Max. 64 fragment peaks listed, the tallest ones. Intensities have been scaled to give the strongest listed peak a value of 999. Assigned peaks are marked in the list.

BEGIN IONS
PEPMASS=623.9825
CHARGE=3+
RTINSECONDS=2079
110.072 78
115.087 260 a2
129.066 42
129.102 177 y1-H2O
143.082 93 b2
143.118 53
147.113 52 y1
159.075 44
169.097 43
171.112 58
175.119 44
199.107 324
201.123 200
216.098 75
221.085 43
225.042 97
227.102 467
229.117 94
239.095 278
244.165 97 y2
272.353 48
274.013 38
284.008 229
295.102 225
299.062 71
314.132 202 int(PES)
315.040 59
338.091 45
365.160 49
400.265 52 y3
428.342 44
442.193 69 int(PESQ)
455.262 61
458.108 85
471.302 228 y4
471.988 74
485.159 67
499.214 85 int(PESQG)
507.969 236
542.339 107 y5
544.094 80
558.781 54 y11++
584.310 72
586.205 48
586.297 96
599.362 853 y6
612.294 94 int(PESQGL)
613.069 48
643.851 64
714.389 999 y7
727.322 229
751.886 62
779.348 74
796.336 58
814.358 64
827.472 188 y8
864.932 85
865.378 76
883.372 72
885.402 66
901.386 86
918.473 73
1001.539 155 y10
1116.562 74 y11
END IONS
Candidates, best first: {"AAPESQGLDSSLDGAARPK": 0.99}
Mods: none
Elemental formula: C77H128N24O30
Error: +1.5 ppm
Bonds covered: 11 of 18
Protein's organism: Homo sapiens
Neutral mass: 1868.926 Da

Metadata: Organism of origin: Homo sapiens. Ions fragmented via HCD.